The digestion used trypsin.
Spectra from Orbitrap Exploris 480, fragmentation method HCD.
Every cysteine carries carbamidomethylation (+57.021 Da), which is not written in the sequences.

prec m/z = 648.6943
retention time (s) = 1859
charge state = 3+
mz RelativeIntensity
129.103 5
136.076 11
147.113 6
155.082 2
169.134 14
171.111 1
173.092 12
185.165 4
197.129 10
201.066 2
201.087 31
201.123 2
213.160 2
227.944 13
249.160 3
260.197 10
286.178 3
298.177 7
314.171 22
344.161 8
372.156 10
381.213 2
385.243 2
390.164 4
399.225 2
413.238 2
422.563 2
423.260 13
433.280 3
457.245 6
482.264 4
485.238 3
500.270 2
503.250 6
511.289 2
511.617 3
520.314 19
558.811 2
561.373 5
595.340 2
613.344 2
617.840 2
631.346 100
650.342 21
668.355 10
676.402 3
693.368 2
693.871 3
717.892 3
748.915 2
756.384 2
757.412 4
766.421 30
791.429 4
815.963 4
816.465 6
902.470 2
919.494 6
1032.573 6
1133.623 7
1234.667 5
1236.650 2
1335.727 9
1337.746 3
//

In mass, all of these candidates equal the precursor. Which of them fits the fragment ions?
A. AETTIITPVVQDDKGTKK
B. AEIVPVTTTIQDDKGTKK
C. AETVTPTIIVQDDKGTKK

(B)

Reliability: confident, 99%
Ions assigned:
y1-H2O	129.103
y1	147.113
a2	173.092
b2	201.087
a3	286.178
int. PVT	298.177
b3	314.171
a4	385.243
int. PVTT	399.225
b4	413.238
y4	433.280
int. PVTTT	500.270
y5	561.373
y11(2+)	617.840
y12(2+)	668.355
y6	676.402
y13(2+)	717.892
y14-H2O(2+)	757.412
y14(2+)	766.421
y7	791.429
y15(2+)	815.963
y15(2+)+i	816.465
y8-NH3	902.470
y8	919.494
y9	1032.573
y10	1133.623
y11	1234.667
y12	1335.727